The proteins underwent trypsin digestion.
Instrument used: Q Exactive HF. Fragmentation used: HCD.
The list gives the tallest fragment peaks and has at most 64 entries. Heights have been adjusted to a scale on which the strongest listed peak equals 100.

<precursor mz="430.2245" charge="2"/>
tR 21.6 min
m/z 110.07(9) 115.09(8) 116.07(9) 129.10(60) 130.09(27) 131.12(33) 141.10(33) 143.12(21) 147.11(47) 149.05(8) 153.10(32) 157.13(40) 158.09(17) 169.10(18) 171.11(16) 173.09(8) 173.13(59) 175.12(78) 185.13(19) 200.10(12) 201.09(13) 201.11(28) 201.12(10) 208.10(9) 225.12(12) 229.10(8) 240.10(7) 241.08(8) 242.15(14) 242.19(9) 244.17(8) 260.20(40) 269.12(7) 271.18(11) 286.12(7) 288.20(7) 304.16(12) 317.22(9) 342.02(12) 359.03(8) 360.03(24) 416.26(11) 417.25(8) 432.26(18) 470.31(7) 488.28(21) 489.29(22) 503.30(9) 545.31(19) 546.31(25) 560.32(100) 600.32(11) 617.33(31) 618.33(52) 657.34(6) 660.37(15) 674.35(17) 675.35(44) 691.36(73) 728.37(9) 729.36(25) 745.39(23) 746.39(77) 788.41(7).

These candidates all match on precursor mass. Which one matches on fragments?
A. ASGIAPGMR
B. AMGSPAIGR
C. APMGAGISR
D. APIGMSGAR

Answer C: APMGAGISR. b and y ion matches: 2 for A, 3 for B, 7 for C and 4 for D.

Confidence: 90%
Ions assigned:
- 560.32: y6
- 175.12: y1
- 691.36: y7
- 141.10: a2
- 432.26: y4
- 169.10: b2
- 158.09: y1-NH3
- 242.15: internal AGI
- 503.30: y5
- 286.12: internal PMG
- 788.41: y8